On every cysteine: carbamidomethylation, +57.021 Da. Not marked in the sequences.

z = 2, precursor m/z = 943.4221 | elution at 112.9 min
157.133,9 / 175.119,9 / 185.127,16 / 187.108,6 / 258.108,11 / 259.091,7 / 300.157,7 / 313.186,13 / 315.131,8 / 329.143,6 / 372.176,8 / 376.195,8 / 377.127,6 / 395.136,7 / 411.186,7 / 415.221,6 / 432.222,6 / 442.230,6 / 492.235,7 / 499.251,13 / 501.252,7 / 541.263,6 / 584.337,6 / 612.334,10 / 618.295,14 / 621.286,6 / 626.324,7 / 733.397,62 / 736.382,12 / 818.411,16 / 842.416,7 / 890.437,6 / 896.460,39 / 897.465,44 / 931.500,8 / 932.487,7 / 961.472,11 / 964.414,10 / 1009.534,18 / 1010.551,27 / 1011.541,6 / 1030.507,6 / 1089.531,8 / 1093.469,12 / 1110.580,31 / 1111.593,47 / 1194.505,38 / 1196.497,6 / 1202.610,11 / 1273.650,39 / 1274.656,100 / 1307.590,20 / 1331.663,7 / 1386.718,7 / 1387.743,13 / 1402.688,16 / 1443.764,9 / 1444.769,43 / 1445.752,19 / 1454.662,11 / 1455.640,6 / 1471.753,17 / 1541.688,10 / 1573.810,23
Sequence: ALCSFITEDEVEWMR
Chance of being right: 90%
Modified residues: only the fixed ones
Elemental formula: C82H124N20O27S2
Calculated monoisotopic mass: 1884.8386 Da
Bonds covered: 10 of 14
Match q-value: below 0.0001
Taxon: Cricetulus griseus
Measured neutral mass: 1884.830 Da
Residues whose order the peaks leave open: A1-L2, D9-V11, W13-M14
Ions assigned: 1194.505 -> y9+, 1307.590 -> y10+, 185.127 -> b2+, 1093.469 -> y8+, 1454.662 -> y11+, 964.414 -> y7+, 1541.688 -> y12+, 175.119 -> y1+, 157.133 -> a2+, 492.235 -> y3+, 621.286 -> y4+
Likely interfering peptide: LAQEGIYTLYPFINSR [z=2] - 313.186 -> b3+, 376.195 -> y3+, 442.230 -> b4+, 499.251 -> b5+, 612.334 -> b6+, 733.397 -> y6+, 896.460 -> y7+, 1273.650 -> y10+, 1443.764 -> y12+

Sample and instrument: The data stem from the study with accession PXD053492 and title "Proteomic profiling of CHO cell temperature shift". The biological material was derived from Cricetulus griseus. The sample: strain: CHO-K1 (monoclonal antibody producing); material: cells; medium: SFM-II; treatment: temperature shift to 31 °C. Digestion of the proteins employed trypsin. Precursors were fragmented using HCD; instrument: Orbitrap Eclipse.